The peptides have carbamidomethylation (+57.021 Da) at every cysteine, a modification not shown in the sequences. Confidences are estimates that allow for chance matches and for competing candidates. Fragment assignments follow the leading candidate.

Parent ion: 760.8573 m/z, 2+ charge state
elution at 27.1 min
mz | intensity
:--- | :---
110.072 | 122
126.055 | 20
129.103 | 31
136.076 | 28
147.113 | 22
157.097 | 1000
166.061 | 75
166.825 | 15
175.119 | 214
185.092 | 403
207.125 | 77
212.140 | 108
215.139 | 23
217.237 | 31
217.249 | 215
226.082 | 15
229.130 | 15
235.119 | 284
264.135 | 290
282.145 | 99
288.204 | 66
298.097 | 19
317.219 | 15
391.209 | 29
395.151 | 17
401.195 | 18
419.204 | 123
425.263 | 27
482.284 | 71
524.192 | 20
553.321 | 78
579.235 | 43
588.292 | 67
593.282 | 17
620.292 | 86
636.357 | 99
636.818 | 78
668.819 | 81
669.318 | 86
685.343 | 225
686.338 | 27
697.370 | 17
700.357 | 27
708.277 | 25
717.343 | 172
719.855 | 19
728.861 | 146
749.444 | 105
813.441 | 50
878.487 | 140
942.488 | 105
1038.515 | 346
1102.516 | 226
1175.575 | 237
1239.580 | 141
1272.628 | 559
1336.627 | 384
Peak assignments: 175.12: y1 +R, 288.20: y2 +L, 425.26: y3 +H, 482.28: y4 +G, 553.32: y5 +A, 700.36: y6 +M[Oxidation], 813.44: y7 +L, 942.49: y8 +E, 1102.52: y9 +C, 1239.58: y10 +H, 620.29: y10^2+, 1336.63: y11 +P, 668.82: y11^2+, 717.34: y12^2+ +P, 185.09: b2 +SP, 282.15: b3 +P, 419.20: b4 +H, 579.24: b5 +C, 708.28: b6 +E, 636.36: y6-64, 749.44: y7-64, 878.49: y8-64, 1038.52: y9-64, 1175.58: y10-64, 588.29: y10-64^2+, 1272.63: y11-64, 636.82: y11-64^2+, 685.34: y12-64^2+, 264.14: b3-18, 401.20: b4-18, 157.10: a2, 391.21: a4, 728.86: precursor-64^2+, 207.13: internal-PH-28, 235.12: internal-PH, 298.10: internal-HC, 395.15: internal-PHC, 524.19: internal-PHCE, 110.07: imm H, 669.32: y11^2+ M+1
Proposed peptide: SPPHCELM[Oxidation]AGHLR 99%
Mass error: -1.5 ppm
Share of listed intensity explained: 90%
Bond coverage: 12 of 12
From protein: Calcium homeostasis endoplasmic reticulum protein (CHERP, Q8IWX8)
Residues whose order the peaks leave open: none

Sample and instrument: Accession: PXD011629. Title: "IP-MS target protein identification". Sample conditions: material: SDS-PAGE gel band of immunoprecipitate; treatment: immunoprecipitation with monoclonal antibody; extract: antibody pull-down, in-gel digest. Cleavage enzyme: trypsin. Note that fragmentation was by HCD.